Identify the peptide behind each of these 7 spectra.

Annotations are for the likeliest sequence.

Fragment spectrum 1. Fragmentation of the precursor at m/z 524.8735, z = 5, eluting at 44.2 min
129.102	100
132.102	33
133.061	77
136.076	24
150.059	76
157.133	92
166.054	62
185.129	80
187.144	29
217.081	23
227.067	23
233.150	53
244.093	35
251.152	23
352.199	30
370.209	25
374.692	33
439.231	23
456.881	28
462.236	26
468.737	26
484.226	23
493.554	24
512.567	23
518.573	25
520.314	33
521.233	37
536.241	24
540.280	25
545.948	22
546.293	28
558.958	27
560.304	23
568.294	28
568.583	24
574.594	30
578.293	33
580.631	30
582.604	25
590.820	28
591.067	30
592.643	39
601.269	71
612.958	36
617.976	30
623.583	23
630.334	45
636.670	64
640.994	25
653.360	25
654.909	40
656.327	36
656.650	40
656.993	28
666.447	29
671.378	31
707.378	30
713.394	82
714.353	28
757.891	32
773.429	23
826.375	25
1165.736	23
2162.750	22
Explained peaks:
mz,ion
132.102,y1 +I
233.150,y2 +T
370.209,y3 +H
671.378,y6 +TSI
757.891,y13^2
244.093,b2 +DQ
601.269,b5 +NRS
714.353,b6 +I
352.199,y3-18
653.360,y6-18
227.067,b2-17
Rank 1: DQNRSILAAHKEKQNDTTSIHTI [high]
Modified residues: none
Mass error: -2.0 ppm
Measured neutral mass: 2619.331 Da
Order not fixed by the main ion series: D1-Q2, N3-S5, L7-H10, K11-T17, T18-I20

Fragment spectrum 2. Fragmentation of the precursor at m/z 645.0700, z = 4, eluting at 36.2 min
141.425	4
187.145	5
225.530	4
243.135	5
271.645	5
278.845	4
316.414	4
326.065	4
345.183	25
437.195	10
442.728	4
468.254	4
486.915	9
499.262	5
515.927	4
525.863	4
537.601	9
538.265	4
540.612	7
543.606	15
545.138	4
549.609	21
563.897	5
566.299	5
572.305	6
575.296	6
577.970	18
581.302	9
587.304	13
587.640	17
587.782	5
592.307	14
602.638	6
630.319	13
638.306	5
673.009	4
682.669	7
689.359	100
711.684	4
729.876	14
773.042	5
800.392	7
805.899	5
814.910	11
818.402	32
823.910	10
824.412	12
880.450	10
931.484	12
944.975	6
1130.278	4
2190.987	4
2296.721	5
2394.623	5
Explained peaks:
mz,ion
592.307,y6
689.359,y7 +P
345.183,y7^2
818.402,y8 +E
931.484,y9 +I
271.645,b4^2
437.195,b7^2 +ESD
729.876,b12^2
486.915,b12^3
515.927,b13^3 +S
823.910,b14^2 +T
549.609,b14^3
880.450,b15^2 +I
587.304,b15^3
944.975,b16^2 +E
630.319,b16^3
800.392,y8-18
814.910,b14-18^2
243.135,internal IE
587.640,b15^3+i
824.412,b14^2+i
Rank 1: DRRNESDKKSIESTIEPSSRTAA [high]
Modified residues: none
Mass error: -10.9 ppm
Measured neutral mass: 2576.251 Da
Order not fixed by the main ion series: D1-N4, E5-D7, K8-E12, S18-A23

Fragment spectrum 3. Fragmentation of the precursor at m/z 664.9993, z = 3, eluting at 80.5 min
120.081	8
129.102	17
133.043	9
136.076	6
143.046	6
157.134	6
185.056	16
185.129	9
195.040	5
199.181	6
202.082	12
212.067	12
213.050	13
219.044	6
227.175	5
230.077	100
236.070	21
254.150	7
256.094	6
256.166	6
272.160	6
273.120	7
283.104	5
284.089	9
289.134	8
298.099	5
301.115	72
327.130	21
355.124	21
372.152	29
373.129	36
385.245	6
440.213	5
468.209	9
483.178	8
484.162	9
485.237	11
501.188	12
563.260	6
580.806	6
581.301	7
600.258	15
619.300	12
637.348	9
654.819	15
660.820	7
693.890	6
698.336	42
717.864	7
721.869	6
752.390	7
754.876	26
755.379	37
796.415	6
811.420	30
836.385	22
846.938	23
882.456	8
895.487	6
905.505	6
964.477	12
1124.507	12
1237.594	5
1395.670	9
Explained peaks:
mz,ion
236.070,y2 +C(cam)G
373.129,y3 +H
501.188,y4 +Q
600.258,y5 +V
836.385,y7 +HV
964.477,y8 +K
1124.507,y9 +C(cam)
1237.594,y10 +L
619.300,y10^2
654.819,y11^2 +A
1395.670,y12 +S
698.336,y12^2
754.876,y13^2 +L
811.420,y14^2 +L
846.938,y15^2 +A
882.456,y16^2 +A
230.077,b2 +DN
301.115,b3 +A
372.152,b4 +A
485.237,b5 +L
483.178,y4-18
484.162,y4-17
212.067,b2-18
213.050,b2-17
283.104,b3-18
284.089,b3-17
355.124,b4-17
468.209,b5-17
202.082,a2
273.120,a3
157.134,internal AL-28
185.129,internal AL
199.181,internal LL-28
227.175,internal LL
254.150,internal LSA-18
256.166,internal AAL
272.160,internal LSA
289.134,internal C(cam)K
298.099,internal HC(cam)
385.245,internal ALLS
133.043,Imm-C(cam)
755.379,y13^2+i
Rank 1: DNAALLSALC(cam)KHVVQHC(cam)G [very high]
Modified residues: carbamidomethylation on C10 and carbamidomethylation on C17
Mass error: +4.6 ppm
Measured neutral mass: 1991.976 Da
Order not fixed by the main ion series: D1-N2, H12-V13, C17-G18

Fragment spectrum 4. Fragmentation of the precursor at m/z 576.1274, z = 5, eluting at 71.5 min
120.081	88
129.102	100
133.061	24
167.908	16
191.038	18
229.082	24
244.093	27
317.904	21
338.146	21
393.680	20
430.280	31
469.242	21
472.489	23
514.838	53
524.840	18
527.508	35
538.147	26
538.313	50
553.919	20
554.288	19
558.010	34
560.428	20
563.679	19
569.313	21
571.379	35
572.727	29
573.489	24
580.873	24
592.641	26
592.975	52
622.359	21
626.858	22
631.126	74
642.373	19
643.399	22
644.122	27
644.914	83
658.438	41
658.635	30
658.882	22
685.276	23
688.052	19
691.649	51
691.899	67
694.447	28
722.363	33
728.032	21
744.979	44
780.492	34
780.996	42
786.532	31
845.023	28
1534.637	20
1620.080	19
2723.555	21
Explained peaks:
mz,ion
658.438,y6
786.532,y7 +K
514.838,y9^2 +NK
571.379,y10^2 +L
644.914,y11^2 +F
430.280,y11^3
694.447,y12^2 +V
744.979,y13^2 +T
780.492,y14^2 +A
229.082,b2 +(ac)-AD
393.680,b7^2
129.102,y1-18
572.727,prec-17^5
120.081,Imm-F
780.996,y14^2+i
Rank 1: (ac)-ADQTEKAFQKQATVFLNKKGGLKRK [high]
Modified residues: acetylation on the N-terminus
Mass error: -0.9 ppm
Measured neutral mass: 2875.601 Da
Order not fixed by the main ion series: A1-D2, Q3-A7, F8-Q11, N17-K18, G20-K25

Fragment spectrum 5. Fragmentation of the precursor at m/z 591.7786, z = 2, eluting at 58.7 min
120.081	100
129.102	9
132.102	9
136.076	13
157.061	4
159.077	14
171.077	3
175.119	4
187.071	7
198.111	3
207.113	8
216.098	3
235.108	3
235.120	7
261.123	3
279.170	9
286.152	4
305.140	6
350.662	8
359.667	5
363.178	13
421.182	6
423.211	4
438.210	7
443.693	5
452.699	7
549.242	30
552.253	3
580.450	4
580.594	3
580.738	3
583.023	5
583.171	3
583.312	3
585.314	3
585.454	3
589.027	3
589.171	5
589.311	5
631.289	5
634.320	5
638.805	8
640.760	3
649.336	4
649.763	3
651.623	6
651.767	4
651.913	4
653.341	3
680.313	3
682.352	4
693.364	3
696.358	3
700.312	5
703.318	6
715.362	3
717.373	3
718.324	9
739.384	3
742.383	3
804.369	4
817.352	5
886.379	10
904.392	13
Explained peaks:
mz,ion
132.102,y1 +L
279.170,y2 +F
634.320,y6
187.071,b2 +DA
421.182,b4 +PH
549.242,b5 +Q
703.318,b7 +PG
817.352,b8 +N
904.392,b9 +S
452.699,b9^2
886.379,b9-18
443.693,b9-18^2
159.077,a2
207.113,internal SF-28
235.108,internal SF
235.120,internal PH
363.178,internal PHQ
120.081,Imm-F
Rank 1: DAPHQPGNSFL [very high]
Modified residues: none
Mass error: -3.3 ppm
Measured neutral mass: 1181.543 Da
Order not fixed by the main ion series: D1-A2, P3-H4, P6-G7

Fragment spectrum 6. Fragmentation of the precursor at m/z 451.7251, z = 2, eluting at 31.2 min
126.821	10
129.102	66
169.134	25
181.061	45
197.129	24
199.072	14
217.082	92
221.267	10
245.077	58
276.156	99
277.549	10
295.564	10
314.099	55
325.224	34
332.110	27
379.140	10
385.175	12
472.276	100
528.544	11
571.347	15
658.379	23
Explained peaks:
mz,ion
276.156,y2 +KE
472.276,y4 +PV
571.347,y5 +V
658.379,y6 +S
245.077,b2 +DE
332.110,b3 +S
314.099,b3-18
217.082,a2
169.134,internal VP-28
197.129,internal VP
325.224,internal PVK
Rank 1: DESVPVKE [very high]
Modified residues: none
Mass error: -4.0 ppm
Measured neutral mass: 901.436 Da
Order not fixed by the main ion series: D1-E2, P5-V6, K7-E8

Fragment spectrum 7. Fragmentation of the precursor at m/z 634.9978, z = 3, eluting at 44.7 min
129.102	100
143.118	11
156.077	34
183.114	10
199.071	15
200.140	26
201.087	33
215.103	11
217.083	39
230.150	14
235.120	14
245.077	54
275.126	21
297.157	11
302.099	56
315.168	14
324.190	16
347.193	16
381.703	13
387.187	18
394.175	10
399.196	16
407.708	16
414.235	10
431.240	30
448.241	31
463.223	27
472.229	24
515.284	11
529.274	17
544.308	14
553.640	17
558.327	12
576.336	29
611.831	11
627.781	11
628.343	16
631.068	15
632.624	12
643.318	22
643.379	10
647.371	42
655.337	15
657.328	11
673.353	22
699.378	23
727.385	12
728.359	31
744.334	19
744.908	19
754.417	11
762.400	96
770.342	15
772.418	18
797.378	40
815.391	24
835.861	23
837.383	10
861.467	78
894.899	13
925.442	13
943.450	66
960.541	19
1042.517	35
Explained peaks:
mz,ion
347.193,y3 +KEA
448.241,y4 +T
576.336,y5 +K
647.371,y6 +A
324.190,y6^2
762.400,y7 +D
381.703,y7^2
861.467,y8 +V
431.240,y8^2
960.541,y9 +V
744.908,y14^2
553.640,y16^3 +GI
245.077,b2 +DE
302.099,b3 +G
728.359,b7
815.391,b8 +S
943.450,b9 +Q
472.229,b9^2
1042.517,b10 +V
201.087,y2-18
558.327,y5-18
797.378,b8-18
399.196,b8-18^2
925.442,b9-18
463.223,b9-18^2
217.083,a2
200.140,internal AK
215.103,internal VD
230.150,internal KT
297.157,internal SQV-18
315.168,internal SQV
414.235,internal SQVV
Rank 1: DEGIKNASQVVDAKTKEA [very high]
Modified residues: none
Mass error: +1.1 ppm
Measured neutral mass: 1901.972 Da
Order not fixed by the main ion series: D1-E2, K5-A7, K16-A18

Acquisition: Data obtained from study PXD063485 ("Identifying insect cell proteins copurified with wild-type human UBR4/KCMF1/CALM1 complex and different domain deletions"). This sample is of Trichoplusia ni origin. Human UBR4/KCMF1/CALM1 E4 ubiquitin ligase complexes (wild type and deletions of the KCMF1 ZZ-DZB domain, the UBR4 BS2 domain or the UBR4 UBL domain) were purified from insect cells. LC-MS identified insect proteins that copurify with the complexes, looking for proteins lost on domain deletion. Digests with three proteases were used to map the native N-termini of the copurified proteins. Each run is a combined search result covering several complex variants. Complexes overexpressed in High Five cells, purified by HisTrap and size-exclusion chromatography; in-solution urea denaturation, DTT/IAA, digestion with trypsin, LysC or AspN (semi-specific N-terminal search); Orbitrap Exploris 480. Recorded for this sample: strain: High Five cells; material: purified recombinant human UBR4/KCMF1/CALM1 complex with copurified insect proteins; extract: HisTrap affinity and size-exclusion purification. Proteins were proteolysed with Asp-N. MS instrument: Orbitrap Exploris 480 | fragmentation: HCD.